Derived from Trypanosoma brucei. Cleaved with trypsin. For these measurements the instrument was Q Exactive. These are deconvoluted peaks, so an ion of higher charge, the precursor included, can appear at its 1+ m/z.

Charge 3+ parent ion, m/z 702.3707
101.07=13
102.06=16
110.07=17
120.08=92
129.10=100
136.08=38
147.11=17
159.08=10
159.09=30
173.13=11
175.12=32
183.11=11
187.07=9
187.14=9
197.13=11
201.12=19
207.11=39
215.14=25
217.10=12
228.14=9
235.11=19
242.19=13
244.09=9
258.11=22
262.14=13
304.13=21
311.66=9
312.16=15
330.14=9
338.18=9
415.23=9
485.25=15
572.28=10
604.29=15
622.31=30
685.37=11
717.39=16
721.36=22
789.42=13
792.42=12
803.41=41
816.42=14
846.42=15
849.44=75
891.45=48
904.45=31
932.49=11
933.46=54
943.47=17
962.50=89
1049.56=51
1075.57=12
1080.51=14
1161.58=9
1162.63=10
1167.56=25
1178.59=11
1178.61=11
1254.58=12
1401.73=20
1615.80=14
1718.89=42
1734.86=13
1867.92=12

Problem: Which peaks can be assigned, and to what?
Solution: 175.12: y1 +R, 338.18: y2 +Y, 485.25: y3 +F, 622.31: y4 +H, 311.66: y4++, 792.42: y6 +AV, 849.44: y7 +G, 1049.56: y9 +SL, 1162.63: y10 +L, 1734.86: y15, 242.19: b2 +LK, 943.47: b8, 228.14: int. GAV, 101.07: immonium Q, 102.06: immonium E, 110.07: immonium H, 120.08: immonium F, 136.08: immonium Y

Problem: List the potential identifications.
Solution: LKETVEDQLSLGAVHFYR
Assignment confidence: 0.99

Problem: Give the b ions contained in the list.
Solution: b2 and b8.